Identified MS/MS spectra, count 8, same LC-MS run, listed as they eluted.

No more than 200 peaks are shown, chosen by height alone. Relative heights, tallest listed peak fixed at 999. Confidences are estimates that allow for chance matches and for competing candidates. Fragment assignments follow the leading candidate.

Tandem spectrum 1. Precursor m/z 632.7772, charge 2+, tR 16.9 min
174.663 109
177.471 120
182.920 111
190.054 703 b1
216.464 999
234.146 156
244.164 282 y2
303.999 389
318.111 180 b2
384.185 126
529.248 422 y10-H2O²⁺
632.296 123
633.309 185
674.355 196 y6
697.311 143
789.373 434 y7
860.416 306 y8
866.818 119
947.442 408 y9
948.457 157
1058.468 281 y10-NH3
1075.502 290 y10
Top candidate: (ac)-M(ox)QSADSQNTPK (99%)
Intensity explained: 56% | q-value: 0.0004 | Order not shown by the fragments: S6-T9, P10-K11

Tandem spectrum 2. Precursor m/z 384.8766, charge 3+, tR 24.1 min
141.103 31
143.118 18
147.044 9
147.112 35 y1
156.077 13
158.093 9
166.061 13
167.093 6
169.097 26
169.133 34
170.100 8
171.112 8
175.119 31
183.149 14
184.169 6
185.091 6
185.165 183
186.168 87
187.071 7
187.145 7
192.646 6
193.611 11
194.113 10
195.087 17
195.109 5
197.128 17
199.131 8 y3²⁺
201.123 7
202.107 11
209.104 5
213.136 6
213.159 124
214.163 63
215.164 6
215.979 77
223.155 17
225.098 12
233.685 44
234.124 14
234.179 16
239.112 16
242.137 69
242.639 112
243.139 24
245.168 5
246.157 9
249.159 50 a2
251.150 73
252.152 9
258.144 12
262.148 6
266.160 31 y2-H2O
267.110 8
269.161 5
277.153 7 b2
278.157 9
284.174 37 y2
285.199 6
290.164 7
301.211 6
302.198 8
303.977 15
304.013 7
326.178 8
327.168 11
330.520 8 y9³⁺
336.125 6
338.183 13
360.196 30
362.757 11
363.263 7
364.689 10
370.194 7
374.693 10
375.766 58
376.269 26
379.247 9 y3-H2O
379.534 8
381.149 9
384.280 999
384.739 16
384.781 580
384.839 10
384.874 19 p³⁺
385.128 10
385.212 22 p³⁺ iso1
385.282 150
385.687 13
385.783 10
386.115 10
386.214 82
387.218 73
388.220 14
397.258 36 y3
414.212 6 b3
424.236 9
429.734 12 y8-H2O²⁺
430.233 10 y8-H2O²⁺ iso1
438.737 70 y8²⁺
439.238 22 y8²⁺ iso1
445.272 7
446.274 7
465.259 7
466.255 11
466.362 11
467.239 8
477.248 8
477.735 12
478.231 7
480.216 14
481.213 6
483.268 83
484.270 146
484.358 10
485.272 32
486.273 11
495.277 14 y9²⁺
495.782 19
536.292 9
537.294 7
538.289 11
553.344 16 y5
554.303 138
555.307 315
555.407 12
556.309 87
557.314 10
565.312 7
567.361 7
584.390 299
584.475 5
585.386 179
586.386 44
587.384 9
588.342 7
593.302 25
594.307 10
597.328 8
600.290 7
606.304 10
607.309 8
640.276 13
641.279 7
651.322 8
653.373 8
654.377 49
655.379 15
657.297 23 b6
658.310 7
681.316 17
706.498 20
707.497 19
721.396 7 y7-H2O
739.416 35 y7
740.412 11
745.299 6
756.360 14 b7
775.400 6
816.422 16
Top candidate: YLHGEGVIHK (90%)
Intensity explained: 8% | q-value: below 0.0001 | Order not shown by the fragments: G4-E5
Another precursor seems to contribute: IVAPPGGR/2 at m/z 383.73, with y1 at 175.119, b2 at 213.159, y4 at 386.214, y5 at 483.268, y6 at 554.303, y7 at 653.373

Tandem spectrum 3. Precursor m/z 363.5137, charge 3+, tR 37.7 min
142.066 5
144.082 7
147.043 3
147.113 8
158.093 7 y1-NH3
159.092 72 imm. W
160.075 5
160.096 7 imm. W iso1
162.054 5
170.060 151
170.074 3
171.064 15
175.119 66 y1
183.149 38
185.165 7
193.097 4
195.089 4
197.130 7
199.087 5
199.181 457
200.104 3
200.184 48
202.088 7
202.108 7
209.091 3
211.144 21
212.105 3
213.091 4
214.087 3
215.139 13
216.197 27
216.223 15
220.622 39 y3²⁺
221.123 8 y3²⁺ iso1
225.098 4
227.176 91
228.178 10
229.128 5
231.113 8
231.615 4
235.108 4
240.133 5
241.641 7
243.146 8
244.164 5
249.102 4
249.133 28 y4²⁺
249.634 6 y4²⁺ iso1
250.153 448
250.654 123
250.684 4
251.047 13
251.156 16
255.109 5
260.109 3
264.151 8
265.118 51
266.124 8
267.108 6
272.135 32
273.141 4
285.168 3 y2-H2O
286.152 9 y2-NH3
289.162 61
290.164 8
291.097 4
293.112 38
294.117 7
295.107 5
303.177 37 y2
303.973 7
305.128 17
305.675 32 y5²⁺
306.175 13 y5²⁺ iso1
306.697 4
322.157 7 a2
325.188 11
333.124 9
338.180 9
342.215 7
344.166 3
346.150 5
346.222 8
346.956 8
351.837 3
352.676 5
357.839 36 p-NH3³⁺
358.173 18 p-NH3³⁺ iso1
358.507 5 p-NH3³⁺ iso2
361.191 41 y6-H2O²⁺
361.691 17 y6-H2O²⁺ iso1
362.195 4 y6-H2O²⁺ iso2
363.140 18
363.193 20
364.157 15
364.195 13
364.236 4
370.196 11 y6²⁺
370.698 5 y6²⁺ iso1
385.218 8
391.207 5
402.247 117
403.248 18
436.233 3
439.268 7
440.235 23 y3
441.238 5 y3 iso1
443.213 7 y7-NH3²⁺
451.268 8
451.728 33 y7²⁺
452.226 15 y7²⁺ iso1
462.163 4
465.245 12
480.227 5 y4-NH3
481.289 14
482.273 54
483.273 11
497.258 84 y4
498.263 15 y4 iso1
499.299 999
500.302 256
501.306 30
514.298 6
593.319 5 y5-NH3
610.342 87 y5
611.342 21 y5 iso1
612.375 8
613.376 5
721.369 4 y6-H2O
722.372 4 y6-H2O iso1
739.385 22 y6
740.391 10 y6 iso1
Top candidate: WYELGHQR (99%)
Intensity explained: 18% | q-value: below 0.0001 | Order not shown by the fragments: none

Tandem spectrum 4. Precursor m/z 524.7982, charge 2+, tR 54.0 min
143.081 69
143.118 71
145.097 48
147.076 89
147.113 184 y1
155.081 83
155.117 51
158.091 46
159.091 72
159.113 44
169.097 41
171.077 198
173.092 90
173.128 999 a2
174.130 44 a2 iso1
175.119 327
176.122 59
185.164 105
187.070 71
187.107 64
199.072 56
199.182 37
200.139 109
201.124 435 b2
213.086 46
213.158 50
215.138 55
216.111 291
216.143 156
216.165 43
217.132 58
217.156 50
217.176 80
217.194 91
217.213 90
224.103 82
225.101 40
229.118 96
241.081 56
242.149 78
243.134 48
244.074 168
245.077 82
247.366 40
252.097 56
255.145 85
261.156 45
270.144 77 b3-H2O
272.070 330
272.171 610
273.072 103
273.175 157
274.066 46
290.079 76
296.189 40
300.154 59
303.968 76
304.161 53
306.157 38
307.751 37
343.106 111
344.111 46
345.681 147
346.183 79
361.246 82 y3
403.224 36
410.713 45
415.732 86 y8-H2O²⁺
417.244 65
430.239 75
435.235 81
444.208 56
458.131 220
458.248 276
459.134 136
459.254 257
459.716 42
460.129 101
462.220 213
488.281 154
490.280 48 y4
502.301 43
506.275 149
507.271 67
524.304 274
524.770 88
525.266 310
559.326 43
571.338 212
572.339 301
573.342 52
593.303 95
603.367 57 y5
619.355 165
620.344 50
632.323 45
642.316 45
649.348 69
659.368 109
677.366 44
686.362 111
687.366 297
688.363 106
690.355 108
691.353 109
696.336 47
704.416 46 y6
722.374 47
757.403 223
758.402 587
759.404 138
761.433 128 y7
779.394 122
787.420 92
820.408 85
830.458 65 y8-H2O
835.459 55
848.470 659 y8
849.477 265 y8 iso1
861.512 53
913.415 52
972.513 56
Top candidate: SLSGTIETLK (99%)
Intensity explained: 21% | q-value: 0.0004 | Order not shown by the fragments: S1-L2, T8-L9

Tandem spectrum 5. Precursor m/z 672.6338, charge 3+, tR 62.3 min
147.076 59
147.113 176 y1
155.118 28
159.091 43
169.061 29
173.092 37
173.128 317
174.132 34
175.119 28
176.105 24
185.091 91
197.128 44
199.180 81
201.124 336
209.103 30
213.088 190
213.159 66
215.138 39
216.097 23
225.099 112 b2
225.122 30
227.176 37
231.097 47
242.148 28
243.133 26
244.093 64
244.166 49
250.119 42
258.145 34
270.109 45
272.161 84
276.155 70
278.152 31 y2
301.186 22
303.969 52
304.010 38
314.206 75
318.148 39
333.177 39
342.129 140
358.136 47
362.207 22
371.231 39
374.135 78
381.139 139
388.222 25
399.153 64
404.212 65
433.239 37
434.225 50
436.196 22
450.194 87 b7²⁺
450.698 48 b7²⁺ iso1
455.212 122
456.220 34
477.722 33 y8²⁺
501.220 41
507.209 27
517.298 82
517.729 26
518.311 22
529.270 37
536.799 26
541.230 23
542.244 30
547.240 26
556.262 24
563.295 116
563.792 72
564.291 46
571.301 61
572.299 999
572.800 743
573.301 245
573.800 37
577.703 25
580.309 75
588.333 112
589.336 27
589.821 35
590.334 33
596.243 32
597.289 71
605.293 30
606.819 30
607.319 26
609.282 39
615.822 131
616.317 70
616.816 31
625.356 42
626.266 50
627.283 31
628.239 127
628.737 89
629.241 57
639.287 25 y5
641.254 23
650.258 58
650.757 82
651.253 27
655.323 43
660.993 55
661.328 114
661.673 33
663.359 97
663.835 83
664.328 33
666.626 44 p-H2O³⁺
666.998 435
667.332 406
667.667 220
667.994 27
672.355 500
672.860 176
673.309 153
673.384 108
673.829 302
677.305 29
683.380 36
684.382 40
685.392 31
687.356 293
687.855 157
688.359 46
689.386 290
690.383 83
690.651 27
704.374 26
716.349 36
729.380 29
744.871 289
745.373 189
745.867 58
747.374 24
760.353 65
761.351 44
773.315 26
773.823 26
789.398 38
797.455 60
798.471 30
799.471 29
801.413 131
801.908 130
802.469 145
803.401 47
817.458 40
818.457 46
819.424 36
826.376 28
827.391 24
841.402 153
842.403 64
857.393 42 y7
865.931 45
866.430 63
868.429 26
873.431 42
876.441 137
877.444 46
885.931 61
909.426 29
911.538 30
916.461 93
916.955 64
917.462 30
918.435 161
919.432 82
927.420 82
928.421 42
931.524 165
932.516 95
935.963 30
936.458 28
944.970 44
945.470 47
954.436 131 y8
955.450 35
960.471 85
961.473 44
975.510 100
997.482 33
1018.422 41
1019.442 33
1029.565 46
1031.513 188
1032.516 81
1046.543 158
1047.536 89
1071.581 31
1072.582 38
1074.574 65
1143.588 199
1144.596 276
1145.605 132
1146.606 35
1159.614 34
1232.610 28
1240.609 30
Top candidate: SHYLM(ox)HNYPAFMTEMK (90%)
Intensity explained: 4% | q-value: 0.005 | Order not shown by the fragments: S1-H2, Y3-N7, A10-F11, M12-E14
Another precursor seems to contribute: TVIIEQSWGSPK/2 at m/z 672.86, with b2 at 201.124, y2 at 244.166, b3 at 314.206, y4 at 388.222, y6 at 661.328, y8 at 918.435, y9 at 1031.513, y10 at 1144.596

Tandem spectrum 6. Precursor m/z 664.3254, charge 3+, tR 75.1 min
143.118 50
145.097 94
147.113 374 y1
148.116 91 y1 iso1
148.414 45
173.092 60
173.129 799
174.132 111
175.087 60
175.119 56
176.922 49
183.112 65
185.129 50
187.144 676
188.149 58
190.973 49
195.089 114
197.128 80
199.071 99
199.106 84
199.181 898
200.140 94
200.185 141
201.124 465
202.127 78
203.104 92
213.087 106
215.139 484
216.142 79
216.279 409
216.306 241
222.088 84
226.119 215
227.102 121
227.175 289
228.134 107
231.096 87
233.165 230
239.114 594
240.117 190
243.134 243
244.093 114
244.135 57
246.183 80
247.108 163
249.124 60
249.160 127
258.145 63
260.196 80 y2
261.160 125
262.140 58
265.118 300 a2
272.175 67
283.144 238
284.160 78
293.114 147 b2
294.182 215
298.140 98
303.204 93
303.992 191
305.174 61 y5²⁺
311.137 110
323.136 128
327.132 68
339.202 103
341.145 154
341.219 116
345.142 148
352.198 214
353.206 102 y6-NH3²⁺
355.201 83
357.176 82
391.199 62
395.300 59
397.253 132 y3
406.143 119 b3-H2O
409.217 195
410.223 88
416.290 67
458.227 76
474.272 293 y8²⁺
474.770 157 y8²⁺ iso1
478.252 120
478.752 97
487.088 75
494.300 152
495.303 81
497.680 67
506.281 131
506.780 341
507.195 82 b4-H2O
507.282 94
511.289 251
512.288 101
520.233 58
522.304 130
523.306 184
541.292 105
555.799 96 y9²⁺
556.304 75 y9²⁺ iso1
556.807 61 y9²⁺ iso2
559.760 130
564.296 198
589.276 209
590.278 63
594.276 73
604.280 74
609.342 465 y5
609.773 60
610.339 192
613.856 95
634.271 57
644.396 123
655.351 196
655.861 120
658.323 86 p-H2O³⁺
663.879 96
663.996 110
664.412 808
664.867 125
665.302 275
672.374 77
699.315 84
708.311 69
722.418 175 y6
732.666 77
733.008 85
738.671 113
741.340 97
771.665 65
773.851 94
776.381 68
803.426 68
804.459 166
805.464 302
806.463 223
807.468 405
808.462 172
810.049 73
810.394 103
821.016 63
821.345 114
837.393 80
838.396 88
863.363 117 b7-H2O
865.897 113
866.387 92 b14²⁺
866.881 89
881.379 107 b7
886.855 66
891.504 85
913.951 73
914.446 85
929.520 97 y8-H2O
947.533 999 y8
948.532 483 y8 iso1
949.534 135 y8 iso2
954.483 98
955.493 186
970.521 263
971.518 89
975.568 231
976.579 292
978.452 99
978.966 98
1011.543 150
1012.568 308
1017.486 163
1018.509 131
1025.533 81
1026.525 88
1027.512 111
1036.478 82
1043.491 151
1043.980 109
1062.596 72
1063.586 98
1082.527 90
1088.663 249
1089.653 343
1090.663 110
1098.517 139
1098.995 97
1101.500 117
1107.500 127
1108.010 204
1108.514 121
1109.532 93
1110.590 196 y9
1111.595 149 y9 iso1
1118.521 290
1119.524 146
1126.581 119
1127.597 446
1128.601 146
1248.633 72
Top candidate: EYMTENIYPQLPDHLK (90%)
Intensity explained: 17% | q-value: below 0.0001 | Order not shown by the fragments: E1-Y2, M3-I7, P9-Q10, P12-D13
Another precursor seems to contribute: TVTAM(ox)DVVYALK/2 at m/z 663.85, with b2 at 201.124, y4 at 494.300, y7 at 807.468, y9 at 1025.533, y10 at 1126.581

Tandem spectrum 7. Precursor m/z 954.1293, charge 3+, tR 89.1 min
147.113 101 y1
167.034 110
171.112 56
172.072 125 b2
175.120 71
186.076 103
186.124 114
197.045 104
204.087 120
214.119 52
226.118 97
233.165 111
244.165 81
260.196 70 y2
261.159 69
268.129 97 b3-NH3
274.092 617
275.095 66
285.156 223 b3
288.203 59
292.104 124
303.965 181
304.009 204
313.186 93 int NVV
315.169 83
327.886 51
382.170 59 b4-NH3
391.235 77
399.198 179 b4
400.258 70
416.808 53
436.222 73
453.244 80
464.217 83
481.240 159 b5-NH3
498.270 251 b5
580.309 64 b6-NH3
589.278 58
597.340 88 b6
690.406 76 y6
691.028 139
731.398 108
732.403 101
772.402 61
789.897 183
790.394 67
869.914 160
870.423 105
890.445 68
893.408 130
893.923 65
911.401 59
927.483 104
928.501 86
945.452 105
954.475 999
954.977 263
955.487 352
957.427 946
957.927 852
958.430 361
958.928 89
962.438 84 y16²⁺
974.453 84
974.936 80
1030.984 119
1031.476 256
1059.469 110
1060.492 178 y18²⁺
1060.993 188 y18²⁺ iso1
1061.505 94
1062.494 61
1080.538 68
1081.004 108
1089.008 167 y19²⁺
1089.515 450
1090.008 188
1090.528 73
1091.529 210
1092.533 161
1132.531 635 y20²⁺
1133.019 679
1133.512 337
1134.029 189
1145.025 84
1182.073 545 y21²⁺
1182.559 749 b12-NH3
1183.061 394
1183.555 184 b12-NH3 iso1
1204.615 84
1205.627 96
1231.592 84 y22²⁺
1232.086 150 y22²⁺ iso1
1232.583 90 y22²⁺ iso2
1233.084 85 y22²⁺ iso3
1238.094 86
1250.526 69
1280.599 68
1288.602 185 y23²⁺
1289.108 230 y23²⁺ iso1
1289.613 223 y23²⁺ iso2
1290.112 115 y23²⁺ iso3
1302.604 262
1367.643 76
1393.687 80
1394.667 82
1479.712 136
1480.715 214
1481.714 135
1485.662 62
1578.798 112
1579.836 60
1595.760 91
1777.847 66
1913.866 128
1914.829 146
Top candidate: NGLNVVSGPVFDSDYDGRYDSLETLK (90%)
Intensity explained: 28% | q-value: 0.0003 | Order not shown by the fragments: N1-G2, P9-V10, F11-D20, S21-T24

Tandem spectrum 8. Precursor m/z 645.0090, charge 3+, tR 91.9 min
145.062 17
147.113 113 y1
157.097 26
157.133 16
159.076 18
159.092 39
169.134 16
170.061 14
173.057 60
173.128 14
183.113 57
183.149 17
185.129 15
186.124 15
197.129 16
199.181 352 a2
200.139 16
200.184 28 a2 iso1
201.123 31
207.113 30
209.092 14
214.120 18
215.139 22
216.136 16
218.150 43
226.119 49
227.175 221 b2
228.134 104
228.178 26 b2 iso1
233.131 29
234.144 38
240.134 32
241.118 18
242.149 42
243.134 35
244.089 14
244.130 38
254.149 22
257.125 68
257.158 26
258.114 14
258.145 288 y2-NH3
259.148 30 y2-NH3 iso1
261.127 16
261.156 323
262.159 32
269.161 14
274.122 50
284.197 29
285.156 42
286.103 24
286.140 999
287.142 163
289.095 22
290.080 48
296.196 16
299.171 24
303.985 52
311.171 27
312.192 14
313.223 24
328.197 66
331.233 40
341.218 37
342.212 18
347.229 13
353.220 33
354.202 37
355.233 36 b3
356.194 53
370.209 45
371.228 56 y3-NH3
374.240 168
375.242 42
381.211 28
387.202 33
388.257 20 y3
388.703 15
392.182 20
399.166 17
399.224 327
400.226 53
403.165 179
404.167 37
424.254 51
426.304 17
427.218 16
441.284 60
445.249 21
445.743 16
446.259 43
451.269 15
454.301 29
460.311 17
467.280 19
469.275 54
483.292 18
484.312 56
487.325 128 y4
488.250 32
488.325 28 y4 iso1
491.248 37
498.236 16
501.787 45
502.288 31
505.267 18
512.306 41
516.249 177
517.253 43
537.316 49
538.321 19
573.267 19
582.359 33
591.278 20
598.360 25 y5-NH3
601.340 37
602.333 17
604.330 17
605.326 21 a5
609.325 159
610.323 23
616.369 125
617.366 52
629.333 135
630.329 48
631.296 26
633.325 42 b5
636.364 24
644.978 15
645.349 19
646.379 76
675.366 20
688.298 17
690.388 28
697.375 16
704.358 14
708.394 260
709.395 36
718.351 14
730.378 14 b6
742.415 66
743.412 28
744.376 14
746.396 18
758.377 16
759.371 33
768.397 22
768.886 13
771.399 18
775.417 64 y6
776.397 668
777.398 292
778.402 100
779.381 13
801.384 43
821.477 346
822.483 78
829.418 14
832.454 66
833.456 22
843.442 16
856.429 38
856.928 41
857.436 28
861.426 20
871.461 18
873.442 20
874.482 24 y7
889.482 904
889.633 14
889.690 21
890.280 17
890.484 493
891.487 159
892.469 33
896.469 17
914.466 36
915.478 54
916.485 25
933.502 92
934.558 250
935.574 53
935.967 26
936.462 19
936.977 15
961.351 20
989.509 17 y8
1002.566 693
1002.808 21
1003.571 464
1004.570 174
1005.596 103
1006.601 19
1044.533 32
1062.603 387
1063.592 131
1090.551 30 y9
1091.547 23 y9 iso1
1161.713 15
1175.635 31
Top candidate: LLQDYPITDVC(cam)QVLQK (90%)
Intensity explained: 11% | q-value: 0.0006 | Order not shown by the fragments: D4-Y5, C11-Q12, L14-Q15
Another precursor seems to contribute: GAVGALLVYDIAK/2 at m/z 645.38, with y2 at 218.150, b3 at 228.134, b4 at 285.156, y3 at 331.233, b5 at 356.194, y4 at 446.259, b6 at 469.275, b7 at 582.359, y5 at 609.325, y6 at 708.394, y7 at 821.477, y8 at 934.558, y9 at 1005.596

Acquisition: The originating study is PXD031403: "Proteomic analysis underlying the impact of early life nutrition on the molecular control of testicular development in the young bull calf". The material is from Bos taurus. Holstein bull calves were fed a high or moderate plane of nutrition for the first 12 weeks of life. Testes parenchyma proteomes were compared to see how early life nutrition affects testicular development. The sample: material: testes parenchyma. Protein digestion was performed with trypsin. The fragmentation method was HCD, and the measurements were made on Q Exactive.